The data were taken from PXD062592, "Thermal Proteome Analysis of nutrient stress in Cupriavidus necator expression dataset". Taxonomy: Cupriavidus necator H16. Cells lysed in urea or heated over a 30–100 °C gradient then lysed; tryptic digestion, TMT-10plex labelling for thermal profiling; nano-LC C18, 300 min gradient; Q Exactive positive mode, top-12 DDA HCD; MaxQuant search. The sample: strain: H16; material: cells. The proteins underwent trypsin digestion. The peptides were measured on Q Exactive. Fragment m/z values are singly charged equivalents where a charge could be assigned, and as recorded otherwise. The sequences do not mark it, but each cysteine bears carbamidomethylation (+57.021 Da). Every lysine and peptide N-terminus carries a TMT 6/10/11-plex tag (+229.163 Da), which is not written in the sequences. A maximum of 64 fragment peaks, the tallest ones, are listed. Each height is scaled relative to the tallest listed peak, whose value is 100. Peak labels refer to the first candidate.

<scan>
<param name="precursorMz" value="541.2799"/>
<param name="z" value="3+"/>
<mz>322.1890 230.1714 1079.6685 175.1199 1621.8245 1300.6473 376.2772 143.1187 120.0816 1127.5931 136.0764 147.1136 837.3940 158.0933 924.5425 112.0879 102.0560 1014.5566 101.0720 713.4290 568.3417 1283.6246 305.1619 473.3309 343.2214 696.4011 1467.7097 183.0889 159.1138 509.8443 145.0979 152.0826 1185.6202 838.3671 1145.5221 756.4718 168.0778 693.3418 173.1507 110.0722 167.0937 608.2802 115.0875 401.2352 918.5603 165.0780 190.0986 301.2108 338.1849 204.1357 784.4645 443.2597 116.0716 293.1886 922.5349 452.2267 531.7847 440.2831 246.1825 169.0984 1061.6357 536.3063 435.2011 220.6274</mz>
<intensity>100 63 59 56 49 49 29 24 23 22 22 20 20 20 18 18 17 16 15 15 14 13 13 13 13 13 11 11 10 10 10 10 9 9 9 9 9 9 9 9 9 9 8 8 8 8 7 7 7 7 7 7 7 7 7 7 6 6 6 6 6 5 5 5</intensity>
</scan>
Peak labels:
| m/z | ion |
|---|---|
| 175.1199 | y(1)+ |
| 322.1890 | y(2)+ |
| 608.2802 | y(5)+ |
| 838.3671 | y(7)+ |
| 293.1886 | b(3)++ |
| 713.4290 | b(4)+ |
| 784.4645 | b(5)+ |
| 443.2597 | b(6)++ |
| 1014.5566 | b(7)+ |
| 1185.6202 | b(9)+ |
| 1300.6473 | b(10)+ |
| 158.0933 | y(1)-NH3+ |
| 305.1619 | y(2)-NH3+ |
| 440.2831 | b(2)-NH3+ |
| 568.3417 | b(3)-NH3+ |
| 696.4011 | b(4)-NH3+ |
| 1283.6246 | b(10)-NH3+ |
| 756.4718 | a(5)+ |
| 1621.8245 | prec+ |
| 101.0720 | imm. Q |
| 102.0560 | imm. E |
| 112.0879 | imm. R-NH3 |
| 120.0816 | imm. F |
| 230.1714 | cleaved tag |
Best hit: RAQQATENGDFR
Probability correct: 0.99
Runners-up: none
Modifications: only the fixed ones | Molecular formula: C64[13C]4H109N22[15N]O23 | Explained intensity: 54% | Cleavages seen: 8 of 11 | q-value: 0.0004 | Protein's organism: Cupriavidus necator